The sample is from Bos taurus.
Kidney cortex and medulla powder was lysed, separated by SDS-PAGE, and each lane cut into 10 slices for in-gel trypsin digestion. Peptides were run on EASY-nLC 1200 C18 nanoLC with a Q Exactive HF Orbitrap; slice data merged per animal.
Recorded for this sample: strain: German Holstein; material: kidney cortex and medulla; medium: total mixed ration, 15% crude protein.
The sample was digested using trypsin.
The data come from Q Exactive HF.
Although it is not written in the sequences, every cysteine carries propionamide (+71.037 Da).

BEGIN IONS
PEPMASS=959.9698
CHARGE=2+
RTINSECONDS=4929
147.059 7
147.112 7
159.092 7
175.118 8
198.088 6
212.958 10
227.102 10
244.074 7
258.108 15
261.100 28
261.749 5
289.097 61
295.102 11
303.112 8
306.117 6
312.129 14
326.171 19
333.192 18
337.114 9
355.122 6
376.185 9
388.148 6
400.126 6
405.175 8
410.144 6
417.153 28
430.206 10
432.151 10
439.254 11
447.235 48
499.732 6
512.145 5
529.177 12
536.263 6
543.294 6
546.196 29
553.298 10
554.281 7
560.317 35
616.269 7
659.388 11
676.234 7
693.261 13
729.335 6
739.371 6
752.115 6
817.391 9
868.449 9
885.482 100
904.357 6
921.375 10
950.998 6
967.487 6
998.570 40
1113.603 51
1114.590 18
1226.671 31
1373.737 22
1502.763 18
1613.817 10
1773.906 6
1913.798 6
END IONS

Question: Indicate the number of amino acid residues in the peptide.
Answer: Peptide length = 15 residues.

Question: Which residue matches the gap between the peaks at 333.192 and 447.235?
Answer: The residue matching the gap of 114.043 is asparagine (N), residue mass 114.043.

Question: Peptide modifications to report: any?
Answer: No modification to report.

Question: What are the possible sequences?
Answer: NCQEFLDLPEVINWK
Confidence in the match: 99%

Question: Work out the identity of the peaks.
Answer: [(885.482, "y_7"), (289.097, "b_2"), (1113.603, "y_9"), (447.235, "y_3"), (998.570, "y_8"), (560.317, "y_4"), (1226.671, "y_10"), (546.196, "b_4"), (261.100, "a_2"), (417.153, "b_3"), (1373.737, "y_11"), (326.171, "DLP internal"), (333.192, "y_2"), (1502.763, "y_12"), (258.108, "QE internal"), (693.261, "b_5"), (529.177, "b_4-NH3"), (439.254, "LDLP internal"), (659.388, "y_5"), (921.375, "b_7"), (430.206, "y_3-NH3"), (1613.817, "y_13-NH3"), (432.151, "CQE internal"), (227.102, "PE internal"), (553.298, "PEVIN internal"), (868.449, "y_7-NH3"), (376.185, "FLD internal"), (303.112, "CQ internal"), (405.175, "QEF internal"), (676.234, "b_5-NH3"), (147.112, "y_1"), (159.092, "imm(W)"), (400.126, "b_3-NH3"), (904.357, "b_7-NH3"), (739.371, "PEVINW internal"), (543.294, "y_4-NH3")]

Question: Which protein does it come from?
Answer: Glycine N-acyltransferase (GLYAT, Q2KIR7), residues 84 to 98; number of other genes with the same peptide: 1.

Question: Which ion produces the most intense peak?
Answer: m/z 885.482: y_7, the last 7 residues (PEVINWK), charge 1+.